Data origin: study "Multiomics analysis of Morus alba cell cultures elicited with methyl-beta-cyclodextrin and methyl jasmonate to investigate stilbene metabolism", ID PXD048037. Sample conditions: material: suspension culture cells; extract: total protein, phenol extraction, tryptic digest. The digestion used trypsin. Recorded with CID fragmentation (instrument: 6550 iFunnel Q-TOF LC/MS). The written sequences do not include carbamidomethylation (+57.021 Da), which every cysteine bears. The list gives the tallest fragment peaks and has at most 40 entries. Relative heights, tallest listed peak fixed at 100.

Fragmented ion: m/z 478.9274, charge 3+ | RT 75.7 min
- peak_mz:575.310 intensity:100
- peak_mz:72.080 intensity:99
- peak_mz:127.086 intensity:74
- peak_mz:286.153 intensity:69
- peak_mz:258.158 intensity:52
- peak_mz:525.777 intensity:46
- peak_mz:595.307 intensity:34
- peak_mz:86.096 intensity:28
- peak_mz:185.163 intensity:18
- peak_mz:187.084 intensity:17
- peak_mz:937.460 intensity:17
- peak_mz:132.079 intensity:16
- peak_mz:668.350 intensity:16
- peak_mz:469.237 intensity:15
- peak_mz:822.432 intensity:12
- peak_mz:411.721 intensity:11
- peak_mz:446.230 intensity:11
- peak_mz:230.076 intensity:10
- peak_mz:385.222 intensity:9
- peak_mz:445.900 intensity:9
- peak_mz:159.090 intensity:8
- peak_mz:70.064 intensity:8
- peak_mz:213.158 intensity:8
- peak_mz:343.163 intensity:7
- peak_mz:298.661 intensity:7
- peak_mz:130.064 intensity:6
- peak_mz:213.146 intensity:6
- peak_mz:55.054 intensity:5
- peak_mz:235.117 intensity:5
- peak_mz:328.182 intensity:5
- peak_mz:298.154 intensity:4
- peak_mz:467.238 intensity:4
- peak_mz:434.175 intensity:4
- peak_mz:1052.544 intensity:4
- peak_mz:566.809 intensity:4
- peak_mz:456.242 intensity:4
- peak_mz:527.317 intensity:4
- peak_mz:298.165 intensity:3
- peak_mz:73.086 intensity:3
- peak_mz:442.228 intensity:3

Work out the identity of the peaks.
70.06 (imm(P)), 72.08 (imm(V)), 86.10 (imm(L/I)), 159.09 (imm(W)), 185.16 (int VL-CO), 213.16 (int VL), 230.08 (int DGG), 235.12 (int PH), 258.16 (a2), 286.15 (b2), 298.15 (y4^2), 385.22 (b3), 411.72 (y7^2), 445.90 (y11^3), 469.24 (y8^2), 525.78 (y9^2), 575.31 (y10^2), 595.31 (y4), 668.35 (y11^2), 822.43 (y7), 937.46 (y8)

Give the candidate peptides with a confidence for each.
VWVLDGGLPHWR (0.99)